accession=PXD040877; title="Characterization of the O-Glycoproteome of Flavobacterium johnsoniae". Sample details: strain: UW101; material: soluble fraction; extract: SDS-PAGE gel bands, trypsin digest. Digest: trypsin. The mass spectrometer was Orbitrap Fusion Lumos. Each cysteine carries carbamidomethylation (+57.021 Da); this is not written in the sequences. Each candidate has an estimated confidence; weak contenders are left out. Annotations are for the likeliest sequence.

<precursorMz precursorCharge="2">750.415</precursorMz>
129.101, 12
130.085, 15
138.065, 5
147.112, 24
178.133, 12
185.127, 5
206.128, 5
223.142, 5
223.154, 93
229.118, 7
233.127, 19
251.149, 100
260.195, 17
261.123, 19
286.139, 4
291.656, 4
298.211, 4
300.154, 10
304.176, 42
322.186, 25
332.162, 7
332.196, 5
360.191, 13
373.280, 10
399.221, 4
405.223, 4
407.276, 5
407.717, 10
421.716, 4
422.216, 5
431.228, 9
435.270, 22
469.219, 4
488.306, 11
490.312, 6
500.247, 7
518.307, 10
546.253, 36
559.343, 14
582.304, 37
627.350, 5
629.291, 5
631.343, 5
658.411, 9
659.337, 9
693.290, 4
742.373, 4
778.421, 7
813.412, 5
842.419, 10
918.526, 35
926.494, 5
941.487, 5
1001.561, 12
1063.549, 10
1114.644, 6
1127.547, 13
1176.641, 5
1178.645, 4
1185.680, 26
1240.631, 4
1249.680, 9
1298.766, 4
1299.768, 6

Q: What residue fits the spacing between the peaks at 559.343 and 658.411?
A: The match is valine (V): gap 99.068, residue mass 99.068.

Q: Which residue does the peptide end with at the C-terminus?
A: Lysine, K.

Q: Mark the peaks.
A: y1 +K at 147.112, y2 +L at 260.195, y3 +L at 373.280, y4 +D at 488.306, y5 +A at 559.343, y6 +V at 658.411, y8 +PY at 918.526, y10 +LM(ox) at 1178.645, y11 +A at 1249.680, b2 +HL at 251.149, b3 +A at 322.186, b4 +L at 435.270, b5 +M(ox) at 582.304, b7 +PY at 842.419, b7^2 at 421.716, b8 +V at 941.487, b10 +AD at 1127.547, b11 +L at 1240.631, y1-H2O at 129.101, y1-NH3 at 130.085, y9-CH4SO at 1001.561, y10-CH4SO at 1114.644, y11-CH4SO at 1185.680, y12-CH4SO at 1298.766, b3-H2O at 304.176, b5-CH4SO at 518.307, b7-CH4SO at 778.421, b10-CH4SO at 1063.549, b11-CH4SO at 1176.641, a2 at 223.154, a4 at 407.276, internal LA at 185.127, internal DL at 229.118, internal PY-CO at 233.127, internal PY at 261.123, internal VAD at 286.139, internal LAL at 298.211, internal ADL at 300.154, internal ALM(ox) at 332.162, internal PYV at 360.191, internal VADL at 399.221, internal PYVA at 431.228, internal PYVAD at 546.253, internal PYVADL at 659.337, y12-CH4SO 13C at 1299.768

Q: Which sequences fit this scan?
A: HLALM(ox)PYVADLLK
ID confidence: confident
Alternatives: none

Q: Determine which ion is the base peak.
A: m/z 251.149 corresponds to b2, i.e. the first 2 residues (HL), charge 1+.

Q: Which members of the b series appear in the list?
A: b2, b3, b4, b5, b7, b8, b10 and b11.

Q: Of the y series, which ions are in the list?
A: y1, y2, y3, y4, y5, y6, y8, y10 and y11.

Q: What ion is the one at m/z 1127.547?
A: m/z 1127.547 represents b10, namely the first 10 residues (HLALMPYVAD), charge 1+.